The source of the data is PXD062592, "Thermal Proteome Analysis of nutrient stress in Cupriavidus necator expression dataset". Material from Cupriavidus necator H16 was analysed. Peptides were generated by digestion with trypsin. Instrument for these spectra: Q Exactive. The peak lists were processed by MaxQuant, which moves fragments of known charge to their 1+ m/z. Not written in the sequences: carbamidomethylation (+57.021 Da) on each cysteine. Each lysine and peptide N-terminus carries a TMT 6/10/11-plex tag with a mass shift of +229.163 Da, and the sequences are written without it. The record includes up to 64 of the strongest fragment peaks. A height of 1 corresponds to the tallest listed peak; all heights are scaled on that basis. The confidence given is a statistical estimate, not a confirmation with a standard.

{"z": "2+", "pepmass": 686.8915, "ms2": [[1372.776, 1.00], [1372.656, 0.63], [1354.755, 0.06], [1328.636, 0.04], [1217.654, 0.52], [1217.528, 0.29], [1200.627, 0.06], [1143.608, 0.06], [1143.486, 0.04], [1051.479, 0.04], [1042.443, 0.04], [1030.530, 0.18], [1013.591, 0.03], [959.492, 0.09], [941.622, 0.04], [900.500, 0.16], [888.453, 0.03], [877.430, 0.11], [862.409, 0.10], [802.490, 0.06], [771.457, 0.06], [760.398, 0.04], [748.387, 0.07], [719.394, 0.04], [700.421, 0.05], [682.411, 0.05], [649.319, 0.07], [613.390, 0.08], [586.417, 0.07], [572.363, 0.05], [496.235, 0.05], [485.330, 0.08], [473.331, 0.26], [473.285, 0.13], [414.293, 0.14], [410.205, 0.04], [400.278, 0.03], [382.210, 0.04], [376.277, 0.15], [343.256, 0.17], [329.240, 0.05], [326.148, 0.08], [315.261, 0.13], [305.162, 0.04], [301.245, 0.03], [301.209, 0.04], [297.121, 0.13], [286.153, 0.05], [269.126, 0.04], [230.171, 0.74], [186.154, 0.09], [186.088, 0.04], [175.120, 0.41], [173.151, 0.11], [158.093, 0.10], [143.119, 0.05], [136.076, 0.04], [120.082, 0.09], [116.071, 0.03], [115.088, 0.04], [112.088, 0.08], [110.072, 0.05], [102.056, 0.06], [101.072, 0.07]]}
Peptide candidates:
1) LAAQSAELGQR | confident, 99%
Mods: only the fixed ones
Calculated monoisotopic mass: 1371.7673 Da
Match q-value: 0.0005
Taxon: Cupriavidus necator
Precursor neutral mass: 1371.768 Da
Peak identities: 101.072 = immonium Q, 102.056 = immonium E, 112.088 = immonium R-NH3, 158.093 = y(1)-NH3, 175.120 = y(1), 230.171 = intact tag, 286.153 = y(2)-NH3, 315.261 = a(1), 343.256 = b(1), 414.293 = b(2), 473.285 = y(4), 485.330 = b(3), 613.390 = b(4), 682.411 = b(5)-H2O, 700.421 = b(5), 760.398 = y(7), 771.457 = b(6), 888.453 = y(8), 900.500 = b(7), 959.492 = y(9), 1013.591 = b(8), 1030.530 = y(10), 1372.776 = prec